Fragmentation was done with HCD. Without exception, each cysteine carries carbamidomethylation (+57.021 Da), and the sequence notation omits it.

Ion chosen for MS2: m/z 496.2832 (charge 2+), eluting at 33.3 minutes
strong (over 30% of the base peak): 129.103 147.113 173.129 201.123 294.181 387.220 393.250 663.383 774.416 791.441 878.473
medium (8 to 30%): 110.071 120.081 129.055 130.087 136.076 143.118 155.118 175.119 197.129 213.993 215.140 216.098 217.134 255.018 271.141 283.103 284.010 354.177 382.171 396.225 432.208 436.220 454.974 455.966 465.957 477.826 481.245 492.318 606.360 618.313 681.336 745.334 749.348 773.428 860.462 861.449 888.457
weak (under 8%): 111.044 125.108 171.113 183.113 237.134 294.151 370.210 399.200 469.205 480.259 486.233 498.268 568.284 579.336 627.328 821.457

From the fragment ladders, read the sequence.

The precursor ion at m/z 496.2832 carries charge 2+, so its neutral mass is 990.552 Da.

The y series goes from the C-terminus, and its starting value is water plus a proton (19.018):
y1 147.113: +128.095 = K
y2 294.181: +147.068 = F
y3 393.250: +99.069 = V
y4 492.318: +99.068 = V
y5 606.360: +114.042 = N
y6 663.383: +57.023 = G
y7 791.441: +128.058 = Q
y8 878.473: +87.032 = S
Spacing between the final y ion and MH+: 113.09 = L/I

This spectrum was matched to LSQGNVVFK, which has a computed mass of 990.550 Da. The ladders do not distinguish L from I.

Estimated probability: 99%
Matched peaks:
120.08  immonium F
129.10  y1-H2O
130.09  y1-NH3
147.11  y1
173.13  a2
183.11  b2-H2O
201.12  b2
216.10  int(SQ)
271.14  int(GNV)
294.18  y2
370.21  int(GNVV)
393.25  y3
396.23  y7(2+)
399.20  int(QGNV)
492.32  y4
606.36  y5
663.38  y6
774.42  y7-NH3
791.44  y7
860.46  y8-H2O
861.45  y8-NH3
878.47  y8